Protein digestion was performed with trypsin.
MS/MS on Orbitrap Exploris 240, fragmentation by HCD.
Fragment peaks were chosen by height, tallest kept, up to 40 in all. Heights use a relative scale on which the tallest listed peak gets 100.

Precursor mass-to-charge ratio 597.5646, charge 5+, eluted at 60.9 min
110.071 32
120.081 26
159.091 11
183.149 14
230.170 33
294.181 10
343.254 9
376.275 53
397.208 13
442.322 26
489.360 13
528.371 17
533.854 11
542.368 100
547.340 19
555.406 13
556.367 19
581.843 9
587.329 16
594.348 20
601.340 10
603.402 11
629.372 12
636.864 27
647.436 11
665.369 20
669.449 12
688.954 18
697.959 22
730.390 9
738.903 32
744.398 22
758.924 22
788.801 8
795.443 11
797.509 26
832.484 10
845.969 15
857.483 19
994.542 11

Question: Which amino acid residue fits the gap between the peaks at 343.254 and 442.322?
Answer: The interval measures 99.068 and matches valine (V), residue mass 99.068.

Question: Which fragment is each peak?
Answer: 376.275 is y1, 489.360 is y2, 603.402 is y3, 601.340 is y8++, 665.369 is y9++, 738.903 is y10++, 795.443 is y11++, 845.969 is y12++, 343.254 is b1, 442.322 is b2, 555.406 is b3, 669.449 is b4, 542.368 is b6++, 647.436 is b8++, 697.959 is b9++, 832.484 is b18+++, 730.390 is y10-NH3++, 533.854 is b6-NH3++, 688.954 is b9-H2O++, 120.081 is Imm-F, 230.170 is whole tag

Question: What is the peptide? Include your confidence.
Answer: [+229.1629]-LVINGK[+229.1629]PITIFQERDPTNIK[+229.1629] 0.99
Likely co-fragmented peptide: [+229.1629]-LVNLQHLDLLNNR (3+, m/z 597.69): 556.367 is b3, 629.372 is y5, 744.398 is y6, 797.509 is b5, 857.483 is y7, 994.542 is y8